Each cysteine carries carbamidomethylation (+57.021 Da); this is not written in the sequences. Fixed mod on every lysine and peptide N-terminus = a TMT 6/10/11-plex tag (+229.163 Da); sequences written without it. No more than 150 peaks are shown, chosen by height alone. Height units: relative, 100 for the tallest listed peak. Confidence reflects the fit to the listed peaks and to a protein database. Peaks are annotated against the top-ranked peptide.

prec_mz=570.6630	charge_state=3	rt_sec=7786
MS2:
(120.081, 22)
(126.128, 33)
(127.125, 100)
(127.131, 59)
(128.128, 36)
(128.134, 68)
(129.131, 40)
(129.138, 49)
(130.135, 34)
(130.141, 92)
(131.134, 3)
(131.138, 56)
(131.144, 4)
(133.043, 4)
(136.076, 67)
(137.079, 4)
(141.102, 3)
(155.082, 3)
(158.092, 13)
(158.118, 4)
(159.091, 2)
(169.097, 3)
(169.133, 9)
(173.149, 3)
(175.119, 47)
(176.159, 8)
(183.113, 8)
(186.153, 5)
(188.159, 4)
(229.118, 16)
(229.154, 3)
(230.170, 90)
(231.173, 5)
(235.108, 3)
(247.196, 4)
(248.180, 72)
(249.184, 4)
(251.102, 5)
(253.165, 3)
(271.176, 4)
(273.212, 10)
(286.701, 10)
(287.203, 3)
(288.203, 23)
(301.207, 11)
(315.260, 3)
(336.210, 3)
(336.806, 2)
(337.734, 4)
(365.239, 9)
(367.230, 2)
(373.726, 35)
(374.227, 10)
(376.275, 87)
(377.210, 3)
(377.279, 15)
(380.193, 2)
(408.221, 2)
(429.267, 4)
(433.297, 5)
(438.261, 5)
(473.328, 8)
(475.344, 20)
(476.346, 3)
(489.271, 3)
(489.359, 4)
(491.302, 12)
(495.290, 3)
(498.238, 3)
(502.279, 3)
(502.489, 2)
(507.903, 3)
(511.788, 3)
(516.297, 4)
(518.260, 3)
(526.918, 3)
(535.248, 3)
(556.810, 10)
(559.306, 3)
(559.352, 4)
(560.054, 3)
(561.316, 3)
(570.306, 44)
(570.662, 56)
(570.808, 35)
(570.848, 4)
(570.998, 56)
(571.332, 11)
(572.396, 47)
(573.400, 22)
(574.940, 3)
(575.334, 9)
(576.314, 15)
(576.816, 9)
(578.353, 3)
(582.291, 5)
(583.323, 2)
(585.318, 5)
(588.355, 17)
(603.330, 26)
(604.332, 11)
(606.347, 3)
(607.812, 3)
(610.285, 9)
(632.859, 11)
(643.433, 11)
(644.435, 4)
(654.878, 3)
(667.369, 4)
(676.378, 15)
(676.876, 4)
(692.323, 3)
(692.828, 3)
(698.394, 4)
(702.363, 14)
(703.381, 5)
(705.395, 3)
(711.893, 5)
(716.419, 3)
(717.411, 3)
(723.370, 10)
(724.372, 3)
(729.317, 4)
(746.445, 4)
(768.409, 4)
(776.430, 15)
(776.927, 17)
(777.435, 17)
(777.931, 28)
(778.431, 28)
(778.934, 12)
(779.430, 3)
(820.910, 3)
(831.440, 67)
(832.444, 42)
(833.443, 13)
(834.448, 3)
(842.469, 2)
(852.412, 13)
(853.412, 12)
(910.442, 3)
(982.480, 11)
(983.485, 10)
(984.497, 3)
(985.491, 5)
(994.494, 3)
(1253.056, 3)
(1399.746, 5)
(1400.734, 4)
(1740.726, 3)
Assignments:
  175.119 y1
  288.203 y2
  559.352 y5
  705.395 y10 2+
  301.207 b1
  518.260 b3
  438.261 b4 2+
  511.788 b5 2+
  576.314 b6 2+
  632.859 b7 2+
  676.378 b8 2+
  711.893 b9 2+
  158.092 y1-NH3
  271.176 y2-NH3
  588.355 y8-NH3 2+
  667.369 b8-H2O 2+
  703.381 b9-NH3 2+
  273.212 a1
  570.662 precursor 3+
  120.081 F immonium
  133.043 C(cam) immonium
  230.170 whole tag
  126.128 reporter
  127.125 reporter
  127.131 reporter
  128.128 reporter
  128.134 reporter
  129.131 reporter
  129.138 reporter
  130.135 reporter
  130.141 reporter
  131.134 reporter
  131.138 reporter
  131.144 reporter
  231.173 whole tag isotope
  570.998 precursor 3+ isotope
  571.332 precursor 3+ 2nd isotope
  576.816 b6 2+ isotope
  676.876 b8 2+ isotope
Ranking:
  ACGKFEISAIR (0.99)
Monoisotopic mass: 1708.9700 Da
Protein: Phosphopentomutase (PGM2, Q96G03)
Position in protein: 509-519
Organism: Homo sapiens
Neutral mass: 1708.967 Da
Order not fixed by the main ion series: C2-G3

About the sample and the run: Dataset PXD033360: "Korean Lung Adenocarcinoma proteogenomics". Organism of origin: Homo sapiens. Conditions of this sample: material: lung tissue; clinical group: never-smoker lung adenocarcinoma without EGFR or ALK alteration; extract: tryptic peptides, high-pH reversed-phase fraction, global proteome; fraction: 17. Protein cleavage by trypsin. Instrument = Q Exactive; fragmentation = HCD.